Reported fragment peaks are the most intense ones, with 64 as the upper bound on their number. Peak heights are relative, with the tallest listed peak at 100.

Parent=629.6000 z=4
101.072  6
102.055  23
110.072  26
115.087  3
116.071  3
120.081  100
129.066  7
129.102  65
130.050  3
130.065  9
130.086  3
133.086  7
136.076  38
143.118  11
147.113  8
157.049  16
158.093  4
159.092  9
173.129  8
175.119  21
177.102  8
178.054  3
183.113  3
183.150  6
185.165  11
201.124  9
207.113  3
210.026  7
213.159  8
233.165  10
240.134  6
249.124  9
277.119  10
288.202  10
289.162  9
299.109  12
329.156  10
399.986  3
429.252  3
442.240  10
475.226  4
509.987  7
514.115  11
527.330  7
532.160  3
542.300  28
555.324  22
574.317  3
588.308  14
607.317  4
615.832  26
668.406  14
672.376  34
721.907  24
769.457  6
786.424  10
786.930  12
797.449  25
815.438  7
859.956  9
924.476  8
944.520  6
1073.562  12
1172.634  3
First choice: RGDLIIEFEVIFPERIPQTSR
Probability: 99%
Modified residues: none
Elemental formula: C114H183N31O33
Calculated monoisotopic mass: 2514.3595 Da
Taxon: Homo sapiens
Observed mass: 2514.371 Da
Peak assignments: {"immonium Q": 101.072, "immonium E": 102.055, "immonium F": 120.081, "y1-NH3": 158.093, "y1": 175.119, "internal-VI-CO": 185.165, "internal-VI": 213.159, "internal-EF-CO": 249.124, "internal-EF": 277.119, "b3": 329.156, "y7++": 429.252, "b4": 442.240, "a5": 527.330, "y9++": 542.300, "b5": 555.324, "y5": 588.308, "y10-NH3++": 607.317, "y10++": 615.832, "b6": 668.406, "y11++": 672.376, "y12++": 721.907, "a7": 769.457, "y13++": 786.424, "y13++ M+1": 786.930, "b7": 797.449, "y14++": 859.956, "y15++": 924.476, "b8": 944.520, "b9": 1073.562, "b10": 1172.634}

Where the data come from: Organism: Homo sapiens. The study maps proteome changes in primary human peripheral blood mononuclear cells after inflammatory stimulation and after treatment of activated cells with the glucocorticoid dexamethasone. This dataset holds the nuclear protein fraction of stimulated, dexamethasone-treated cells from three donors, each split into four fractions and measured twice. Experimental condition: material: peripheral blood mononuclear cells; treatment: inflammatory stimulation plus dexamethasone; extract: nuclear proteins; method: Q Exactive LC-MS/MS. The proteins were cleaved with trypsin. Fragmentation mode: HCD.